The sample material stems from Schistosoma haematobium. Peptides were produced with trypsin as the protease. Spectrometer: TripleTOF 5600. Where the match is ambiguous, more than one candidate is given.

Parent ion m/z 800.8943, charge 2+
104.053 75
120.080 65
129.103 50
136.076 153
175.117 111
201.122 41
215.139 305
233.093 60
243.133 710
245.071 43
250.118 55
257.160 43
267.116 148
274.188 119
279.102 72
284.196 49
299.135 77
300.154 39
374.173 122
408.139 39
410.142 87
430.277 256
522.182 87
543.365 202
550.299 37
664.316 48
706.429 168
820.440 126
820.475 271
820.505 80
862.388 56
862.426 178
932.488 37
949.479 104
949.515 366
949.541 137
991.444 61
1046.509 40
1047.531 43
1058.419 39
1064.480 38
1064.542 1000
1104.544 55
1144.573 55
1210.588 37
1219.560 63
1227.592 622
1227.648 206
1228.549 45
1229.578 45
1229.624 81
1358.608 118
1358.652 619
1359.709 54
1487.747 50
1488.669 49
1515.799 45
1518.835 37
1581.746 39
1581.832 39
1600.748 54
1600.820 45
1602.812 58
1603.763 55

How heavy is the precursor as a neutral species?
The value is 1599.774 Da, the product of (m/z − 1.00728) and 2.

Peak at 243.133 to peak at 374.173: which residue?
Taking the difference yields 131.040, in agreement with methionine (M), residue mass 131.040.

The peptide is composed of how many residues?
Residues: 13.

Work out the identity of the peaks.
m/z 175.117: y1 +R
m/z 274.188: y2 +V
m/z 430.277: y4 +GV
m/z 543.365: y5 +L
m/z 706.429: y6 +Y
m/z 820.475: y7 +N
m/z 949.515: y8 +E
m/z 1064.542: y9 +D
m/z 1227.592: y10 +Y
m/z 1358.652: y11 +M
m/z 243.133: b2 +IE
m/z 374.173: b3 +M
m/z 1058.419: b8
m/z 257.160: y2-NH3
m/z 932.488: y8-NH3
m/z 1046.509: y9-H2O
m/z 1047.531: y9-NH3
m/z 1210.588: y10-NH3
m/z 215.139: a2
m/z 408.139: YDE internal
m/z 410.142: MYD internal
m/z 522.182: YDEN internal
m/z 104.053: immonium M
m/z 136.076: immonium Y

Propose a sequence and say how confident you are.
IEMYDENYLGVVR (99%)

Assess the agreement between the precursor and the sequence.
Calc. m/z 800.8874, error +8.6 ppm.

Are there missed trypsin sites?
Zero.